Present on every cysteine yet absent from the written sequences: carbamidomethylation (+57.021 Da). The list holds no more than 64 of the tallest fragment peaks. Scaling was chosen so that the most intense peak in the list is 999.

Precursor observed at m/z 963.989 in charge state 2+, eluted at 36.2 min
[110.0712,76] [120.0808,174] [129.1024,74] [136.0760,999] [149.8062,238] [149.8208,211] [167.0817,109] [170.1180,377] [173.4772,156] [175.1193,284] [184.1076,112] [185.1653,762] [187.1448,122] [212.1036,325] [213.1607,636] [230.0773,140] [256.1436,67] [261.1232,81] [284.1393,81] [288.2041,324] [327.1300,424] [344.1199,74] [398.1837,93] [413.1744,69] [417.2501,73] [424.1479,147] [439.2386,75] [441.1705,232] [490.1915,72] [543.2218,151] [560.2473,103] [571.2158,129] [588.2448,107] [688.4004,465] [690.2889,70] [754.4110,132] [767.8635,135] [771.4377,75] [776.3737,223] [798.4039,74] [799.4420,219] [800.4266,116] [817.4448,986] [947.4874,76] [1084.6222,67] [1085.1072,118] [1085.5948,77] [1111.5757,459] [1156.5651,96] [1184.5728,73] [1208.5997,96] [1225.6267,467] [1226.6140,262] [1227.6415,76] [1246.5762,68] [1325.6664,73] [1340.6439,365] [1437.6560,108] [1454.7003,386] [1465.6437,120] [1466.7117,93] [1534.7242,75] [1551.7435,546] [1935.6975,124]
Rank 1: VLYPNDNFFEGK(hib)ELR
Chance of being right: 90%
Intensity explained: 69% | Cleavages seen: 11 of 14 | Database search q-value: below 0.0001 | Order not fixed by the main ion series: V1-L2, G11-K12
Peak assignments: 120.0808 = imm F; 136.0760 = imm Y; 175.1193 = y1; 184.1076 = internal PN-CO; 185.1653 = a2; 212.1036 = internal PN; 213.1607 = b2; 230.0773 = internal ND; 261.1232 = internal YP; 288.2041 = y2; 327.1300 = internal PND; 344.1199 = internal NDN; 417.2501 = y3; 490.1915 = internal YPND; 588.2448 = internal PNDNF; 688.4004 = y5; 767.8635 = y12-NH3(2+); 776.3737 = y12(2+); 799.4420 = y6-H2O; 800.4266 = y6-NH3; 817.4448 = y6; 947.4874 = y7-NH3; 1111.5757 = y8; 1208.5997 = y9-NH3; 1225.6267 = y9; 1340.6439 = y10; 1437.6560 = y11-NH3; 1454.7003 = y11; 1534.7242 = y12-NH3; 1551.7435 = y12

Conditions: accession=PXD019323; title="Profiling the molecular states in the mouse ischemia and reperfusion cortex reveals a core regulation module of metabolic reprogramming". The origin of the sample is Mus musculus. The protease used was trypsin. Measured on Q Exactive Plus (HCD).